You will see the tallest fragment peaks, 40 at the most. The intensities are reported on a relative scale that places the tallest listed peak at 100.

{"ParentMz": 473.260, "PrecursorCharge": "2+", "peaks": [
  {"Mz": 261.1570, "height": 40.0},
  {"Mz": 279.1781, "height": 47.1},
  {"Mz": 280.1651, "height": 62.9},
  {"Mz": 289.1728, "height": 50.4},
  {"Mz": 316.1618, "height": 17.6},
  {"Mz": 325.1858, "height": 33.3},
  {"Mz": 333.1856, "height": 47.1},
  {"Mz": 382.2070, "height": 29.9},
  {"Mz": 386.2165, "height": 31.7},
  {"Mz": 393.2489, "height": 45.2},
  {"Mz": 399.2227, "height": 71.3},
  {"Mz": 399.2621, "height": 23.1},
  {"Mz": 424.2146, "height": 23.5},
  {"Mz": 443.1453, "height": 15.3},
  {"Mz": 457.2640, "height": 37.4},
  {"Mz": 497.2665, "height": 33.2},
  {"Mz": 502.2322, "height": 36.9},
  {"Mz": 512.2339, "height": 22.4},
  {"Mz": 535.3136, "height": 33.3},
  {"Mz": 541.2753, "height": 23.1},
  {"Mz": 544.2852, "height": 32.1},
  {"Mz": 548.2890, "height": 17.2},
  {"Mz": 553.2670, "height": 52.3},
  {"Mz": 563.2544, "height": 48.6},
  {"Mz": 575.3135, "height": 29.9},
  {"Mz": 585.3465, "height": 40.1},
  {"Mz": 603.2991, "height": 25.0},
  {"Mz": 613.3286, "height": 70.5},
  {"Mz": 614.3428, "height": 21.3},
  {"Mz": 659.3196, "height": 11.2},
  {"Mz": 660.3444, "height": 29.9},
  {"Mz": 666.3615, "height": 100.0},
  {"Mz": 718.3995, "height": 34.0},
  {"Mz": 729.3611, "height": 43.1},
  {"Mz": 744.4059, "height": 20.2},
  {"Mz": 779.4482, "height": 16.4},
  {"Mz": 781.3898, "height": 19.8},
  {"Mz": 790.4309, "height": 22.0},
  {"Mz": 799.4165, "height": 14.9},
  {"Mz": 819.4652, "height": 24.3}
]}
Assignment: S(-h2o)PILGYWK [probable]
Mods: dehydration on S1 | Elemental formula: C48H68N10O10 | Explained intensity: 32% | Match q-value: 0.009 | Order not shown by the fragments: S1-P2, G5-Y6
Peak annotations: 280.1651 (b3), 316.1618 (y2-NH3), 333.1856 (y2), 393.2489 (b4), 553.2670 (y4), 613.3286 (b6), 666.3615 (y5), 779.4482 (y6), 781.3898 (b7-H2O), 799.4165 (b7)

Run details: The biological source of the sample is Mus musculus. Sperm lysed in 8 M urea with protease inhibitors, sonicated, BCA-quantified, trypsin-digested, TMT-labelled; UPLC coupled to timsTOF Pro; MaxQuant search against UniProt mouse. Sample conditions: material: sperm from caudal epididymis; time: 8 weeks old; multiplexed genotypes: Tmem232 knockout and wild type. Digestion was done with trypsin. Acquired on timsTOF Pro. The software merged each recognised isotope cluster into one peak at charge 1.